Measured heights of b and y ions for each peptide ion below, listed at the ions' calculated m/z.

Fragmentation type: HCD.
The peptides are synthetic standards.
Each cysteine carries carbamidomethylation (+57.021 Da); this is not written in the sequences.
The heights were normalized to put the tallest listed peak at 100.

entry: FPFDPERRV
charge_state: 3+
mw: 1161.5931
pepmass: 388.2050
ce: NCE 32
peaks:
  215.6479: 7  # y3^2+
  245.1284: 4  # b2
  274.1874: 2  # y2
  280.1692: 1  # y4^2+
  328.6956: 100  # y5^2+
  386.2090: 4  # y6^2+
  430.2885: 2  # y3
  459.7432: 29  # y7^2+
  507.2238: 1  # b4
  508.2696: 24  # y8^2+
  559.3311: 1  # y4
  656.3839: 3  # y5
  771.4108: 1  # y6

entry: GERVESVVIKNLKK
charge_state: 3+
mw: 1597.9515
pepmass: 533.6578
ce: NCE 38
peaks:
  147.1128: 100  # y1
  187.0713: 5  # b2
  275.2078: 19  # y2
  315.7185: 6  # y5^2+
  329.6614: 7  # b6^2+
  343.1725: 11  # b3
  388.2918: 9  # y3
  421.7947: 7  # y7^2+
  442.2408: 5  # b4
  502.3347: 34  # y4
  571.2834: 31  # b5
  606.3408: 22  # b11^2+
  630.4297: 41  # y5
  658.3155: 73  # b6
  662.8828: 8  # b12^2+
  726.9303: 6  # b13^2+
  743.5138: 39  # y6
  757.3839: 89  # b7
  842.5822: 19  # y7
  856.4523: 64  # b8
  969.5364: 27  # b9
  1097.6313: 8  # b10

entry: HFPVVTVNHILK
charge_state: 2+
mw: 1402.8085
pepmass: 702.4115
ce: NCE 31
peaks:
  147.1128: 4  # y1
  260.1969: 3  # y2
  285.1346: 100  # b2
  373.2809: 1  # y3
  462.2873: 1  # y8^2+
  481.2558: 1  # b4
  510.3398: 5  # y4
  516.2747: 8  # b9^2+
  560.3478: 6  # y10^2+
  572.8167: 3  # b10^2+
  580.3242: 1  # b5
  624.3828: 7  # y5
  629.3588: 1  # b11^2+
  633.8821: 4  # y11^2+
  681.3719: 1  # b6
  723.4512: 2  # y6
  780.4403: 1  # b7
  824.4988: 7  # y7
  894.4832: 5  # b8
  923.5673: 7  # y8
  1022.6357: 3  # y9
  1031.5421: 2  # b9
  1119.6885: 86  # y10
  1266.7568: 4  # y11

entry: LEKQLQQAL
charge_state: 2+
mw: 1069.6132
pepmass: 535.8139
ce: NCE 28
peaks:
  132.1019: 63  # y1
  203.1390: 76  # y2
  243.1339: 71  # b2
  331.1976: 29  # y3
  370.7187: 24  # b6^2+
  371.2289: 14  # b3
  414.7505: 10  # y7^2+
  434.7480: 61  # b7^2+
  459.2562: 12  # y4
  470.2665: 36  # b8^2+
  499.2875: 36  # b4
  572.3402: 4  # y5
  612.3715: 52  # b5
  700.3988: 7  # y6
  740.4301: 59  # b6
  828.4938: 100  # y7
  868.4887: 41  # b7
  939.5258: 26  # b8
  957.5364: 33  # y8

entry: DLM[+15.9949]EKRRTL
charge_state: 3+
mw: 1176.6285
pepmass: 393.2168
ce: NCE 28
peaks:
  229.1183: 6  # b2
  233.1496: 1  # y2
  273.1795: 1  # y4^2+
  337.2270: 18  # y5^2+
  376.1537: 2  # b3
  401.7483: 16  # y6^2+
  475.2660: 100  # y7^2+
  523.7742: 1  # b8^2+
  531.8080: 13  # y8^2+

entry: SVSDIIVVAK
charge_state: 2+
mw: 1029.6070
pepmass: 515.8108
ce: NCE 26
peaks:
  147.1128: 2  # y1
  187.1077: 58  # b2
  218.1499: 5  # y2
  274.1397: 5  # b3
  317.2183: 8  # y3
  321.7311: 1  # y6^2+
  379.2445: 1  # y7^2+
  389.1667: 4  # b4
  416.2867: 8  # y4
  422.7606: 3  # y8^2+
  472.2948: 1  # y9^2+
  502.2508: 2  # b5
  529.3708: 13  # y5
  615.3348: 1  # b6
  642.4549: 8  # y6
  714.4033: 1  # b7
  757.4818: 10  # y7
  813.4716: 1  # b8
  844.5139: 100  # y8
  884.5088: 1  # b9
  943.5823: 1  # y9

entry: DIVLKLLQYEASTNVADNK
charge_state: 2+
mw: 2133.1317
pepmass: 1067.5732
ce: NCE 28
peaks:
  147.1128: 8  # y1
  229.1183: 27  # b2
  261.1557: 72  # y2
  328.1867: 100  # b3
  376.1827: 30  # y3
  441.2708: 59  # b4
  447.2198: 57  # y4
  546.2882: 15  # y5
  569.3657: 20  # b5
  608.3528: 2  # b10^2+
  660.3311: 19  # y6
  682.4498: 93  # b6
  761.3788: 24  # y7
  795.5339: 63  # b7
  844.4669: 8  # b15^2+
  847.4414: 45  # y15^2+
  848.4108: 46  # y8
  903.9835: 41  # y16^2+
  919.4479: 47  # y9
  923.5924: 40  # b8
  953.5176: 20  # y17^2+
  1010.0597: 14  # y18^2+
  1048.4906: 56  # y10
  1086.6558: 18  # b9
  1211.5538: 78  # y11
  1215.6984: 17  # b10
  1286.7355: 16  # b11
  1339.6124: 60  # y12
  1373.7675: 8  # b12
  1452.6965: 58  # y13
  1474.8152: 3  # b13
  1565.7805: 35  # y14
  1687.9265: 7  # b15
  1693.8755: 6  # y15
  1873.9906: 6  # b17

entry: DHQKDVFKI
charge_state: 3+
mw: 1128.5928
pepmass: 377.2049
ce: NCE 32
peaks:
  132.1019: 28  # y1
  253.0931: 100  # b2
  255.1270: 12  # b4^2+
  260.1969: 44  # y2
  312.6404: 15  # b5^2+
  362.1747: 12  # b6^2+
  381.1517: 29  # b3
  407.2653: 25  # y3
  499.7563: 5  # b8^2+
  506.3337: 6  # y4
  509.2467: 13  # b4
  621.3607: 5  # y5
  624.2736: 18  # b5
  723.3420: 14  # b6
  870.4105: 5  # b7

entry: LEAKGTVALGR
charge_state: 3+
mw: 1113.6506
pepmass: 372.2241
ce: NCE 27
peaks:
  173.1159: 4  # y3^2+
  175.1190: 10  # y1
  208.6344: 3  # y4^2+
  232.1404: 40  # y2
  243.1339: 19  # b2
  258.1686: 1  # y5^2+
  300.6712: 1  # b6^2+
  314.1711: 2  # b3
  345.2245: 67  # y3
  385.7240: 1  # b8^2+
  401.2507: 23  # y8^2+
  416.2616: 100  # y4
  436.7693: 21  # y9^2+
  442.2660: 3  # b4
  470.7767: 1  # b10^2+
  499.2875: 2  # b5
  501.2906: 17  # y10^2+
  515.3300: 18  # y5
  600.3351: 14  # b6
  616.3777: 10  # y6
  673.3992: 60  # y7
  699.4036: 7  # b7
  770.4407: 4  # b8
  801.4941: 4  # y8

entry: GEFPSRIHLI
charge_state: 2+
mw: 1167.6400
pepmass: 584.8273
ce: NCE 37
peaks:
  132.1019: 5  # y1
  187.0713: 34  # b2
  245.1860: 11  # y2
  382.2449: 8  # y3
  418.2610: 16  # y7^2+
  462.7379: 10  # b8^2+
  491.7953: 5  # y8^2+
  556.3166: 2  # y9^2+
  651.4301: 3  # y5
  674.3256: 13  # b6
  738.4621: 14  # y6
  787.4097: 13  # b7
  835.5148: 100  # y7
  924.4686: 22  # b8
  982.5833: 17  # y8

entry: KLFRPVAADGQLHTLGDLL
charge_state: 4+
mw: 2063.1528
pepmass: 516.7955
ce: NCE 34
peaks:
  132.1019: 100  # y1
  242.1863: 3  # b2
  245.1860: 8  # y2
  273.1815: 1  # b4^2+
  321.7079: 1  # b5^2+
  371.2421: 3  # b6^2+
  406.7607: 5  # b7^2+
  442.2793: 5  # b8^2+
  478.6053: 7  # b13^3+
  499.7927: 9  # b9^2+
  512.2878: 22  # b14^3+
  528.3035: 4  # b10^2+
  545.3558: 3  # b4
  549.9825: 3  # b15^3+
  568.9896: 7  # b16^3+
  592.3328: 8  # b11^2+
  607.3320: 69  # b17^3+
  608.3318: 10  # y17^3+
  631.3661: 1  # y6
  645.0267: 1  # b18^3+
  648.8748: 6  # b12^2+
  717.4042: 10  # b13^2+
  741.4770: 2  # b6
  767.9281: 7  # b14^2+
  768.4250: 6  # y7
  812.5141: 2  # b7
  824.4701: 4  # b15^2+
  852.9808: 2  # b16^2+
  883.5512: 1  # b8
  910.4943: 52  # b17^2+
  911.9941: 9  # y17^2+
  998.5782: 4  # b9
  1055.5996: 2  # b10
  1183.6582: 1  # b11
  1296.7423: 2  # b12

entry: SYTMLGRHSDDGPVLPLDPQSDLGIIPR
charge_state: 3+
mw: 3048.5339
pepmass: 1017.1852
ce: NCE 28
peaks:
  175.1190: 29  # y1
  251.1026: 8  # b2
  272.1717: 26  # y2
  385.2558: 11  # y3
  548.3115: 12  # y10^2+
  555.3613: 9  # y5
  632.2748: 13  # b11^2+
  660.7855: 42  # b12^2+
  668.4454: 16  # y6
  709.3119: 45  # b13^2+
  710.8934: 29  # y13^2+
  758.8461: 68  # b14^2+
  783.4723: 7  # y7
  809.3975: 8  # b7
  815.3881: 41  # b15^2+
  870.5043: 15  # y8
  920.4565: 16  # b17^2+
  946.4564: 10  # b8
  977.9700: 10  # b18^2+
  1095.6157: 100  # y10
  1148.5153: 14  # b10
  1210.6426: 19  # y11
  1263.5422: 17  # b11
  1320.5637: 12  # b12
  1420.7794: 74  # y13
  1516.6849: 12  # b14
  1629.7689: 15  # b15

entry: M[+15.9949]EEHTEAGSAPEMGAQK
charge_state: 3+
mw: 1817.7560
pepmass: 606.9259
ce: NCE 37
peaks:
  147.1128: 9  # y1
  275.1714: 7  # y2
  346.2085: 13  # y3
  380.6866: 60  # y7^2+
  387.1422: 13  # b6^2+
  403.2299: 25  # y4
  422.6607: 10  # b7^2+
  534.2704: 44  # y5
  543.1868: 10  # b4
  644.2344: 15  # b5
  663.3130: 33  # y6
  760.3658: 100  # y7
  773.2770: 18  # b6
  831.4029: 8  # y8
  844.3141: 13  # b7
  901.3356: 20  # b8
  975.4564: 5  # y10
  988.3677: 12  # b9